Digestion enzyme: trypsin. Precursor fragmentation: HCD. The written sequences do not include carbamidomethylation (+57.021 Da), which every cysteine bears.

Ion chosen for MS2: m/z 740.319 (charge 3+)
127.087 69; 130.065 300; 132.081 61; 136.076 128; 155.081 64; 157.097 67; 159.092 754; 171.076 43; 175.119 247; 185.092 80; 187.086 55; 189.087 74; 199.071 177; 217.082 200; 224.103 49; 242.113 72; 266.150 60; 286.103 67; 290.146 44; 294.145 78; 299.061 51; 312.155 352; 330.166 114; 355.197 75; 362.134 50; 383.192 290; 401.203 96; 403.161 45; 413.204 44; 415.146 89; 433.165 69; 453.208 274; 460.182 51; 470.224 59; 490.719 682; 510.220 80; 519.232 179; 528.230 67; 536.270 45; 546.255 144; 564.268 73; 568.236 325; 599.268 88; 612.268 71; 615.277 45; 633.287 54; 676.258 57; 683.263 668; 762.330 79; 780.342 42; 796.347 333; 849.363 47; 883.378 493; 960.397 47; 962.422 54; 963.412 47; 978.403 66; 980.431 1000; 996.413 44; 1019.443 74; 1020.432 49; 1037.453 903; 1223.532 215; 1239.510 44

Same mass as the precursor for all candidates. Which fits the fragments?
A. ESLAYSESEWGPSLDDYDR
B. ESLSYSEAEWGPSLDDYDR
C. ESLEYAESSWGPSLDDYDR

Candidate A: ESLAYSESEWGPSLDDYDR.

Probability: 99%
Assigned peaks:
  175.119 y1
  290.146 y2
  453.208 y3
  568.236 y4
  683.263 y5
  796.347 y6
  883.378 y7
  980.431 y8
  490.719 y8++
  1037.453 y9
  519.232 y9++
  1223.532 y10
  612.268 y10++
  217.082 b2
  330.166 b3
  401.203 b4
  564.268 b5
  780.342 b7
  996.413 b9
  1239.510 b11
  962.422 y8-H2O
  963.412 y8-NH3
  1019.443 y9-H2O
  1020.432 y9-NH3
  510.220 y9-H2O++
  199.071 b2-H2O
  312.155 b3-H2O
  383.192 b4-H2O
  546.255 b5-H2O
  633.287 b6-H2O
  762.330 b7-H2O
  849.363 b8-H2O
  978.403 b9-H2O
  189.087 a2
  536.270 a5
  127.087 internal GP-CO
  155.081 internal GP
  157.097 internal PS-CO
  185.092 internal PS
  224.103 internal GPS-H2O
  242.113 internal GPS
  355.197 internal GPSL
  403.161 internal SEW
  413.204 internal PSLD
  460.182 internal SEWG
  528.230 internal PSLDD
  136.076 Imm-Y
  159.092 Imm-W